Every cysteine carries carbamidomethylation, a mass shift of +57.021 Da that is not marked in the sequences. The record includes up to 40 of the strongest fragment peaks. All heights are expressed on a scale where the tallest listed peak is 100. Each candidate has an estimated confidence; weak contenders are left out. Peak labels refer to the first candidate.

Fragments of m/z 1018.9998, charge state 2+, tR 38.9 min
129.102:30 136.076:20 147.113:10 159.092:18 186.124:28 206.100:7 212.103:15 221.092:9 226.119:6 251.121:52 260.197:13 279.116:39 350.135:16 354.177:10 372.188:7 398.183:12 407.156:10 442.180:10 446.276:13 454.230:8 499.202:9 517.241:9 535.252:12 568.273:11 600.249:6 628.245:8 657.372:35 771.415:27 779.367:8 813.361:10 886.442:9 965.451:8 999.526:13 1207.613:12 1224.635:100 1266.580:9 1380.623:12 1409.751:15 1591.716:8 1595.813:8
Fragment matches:
y(1)-H2O 129.102
Y immonium 136.076
y(1) 147.113
W immonium 159.092
int GK 186.124
int NP 212.103
int YG 221.092
int PQ 226.119
a(2) 251.121
y(2) 260.197
b(2) 279.116
int YGE 350.135
int GEGK 372.188
int PNW 398.183
int YGEG 407.156
b(3) 442.180
y(3) 446.276
int PQLD 454.230
b(4) 499.202
int PQLDN 568.273
a(5) 600.249
b(5) 628.245
y(5) 657.372
y(6) 771.415
b(7) 813.361
y(7) 886.442
y(8) 999.526
y(10)-NH3 1207.613
y(10) 1224.635
b(11) 1266.580
b(12) 1380.623
y(12) 1409.751
b(14) 1591.716
y(14) 1595.813
Likeliest peptide: MFYGEGKPQLDNPNWLK (confidence 99%)
Elemental formula: C94H137N23O26S | Precursor error: +1.2 ppm | Explained intensity: 92% | Backbone bonds with an ion: 12 of 16 | Stretches of unproven order: M1-F2, G6-K7, P8-Q9, P13-N14

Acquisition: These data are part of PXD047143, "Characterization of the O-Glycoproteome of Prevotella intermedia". The sample under study is from Prevotella intermedia ATCC 25611 = DSM 20706. Sample conditions: strain: ATCC 25611. Proteolysis: trypsin. Mass spectrometer Orbitrap Fusion Lumos, fragmentation HCD.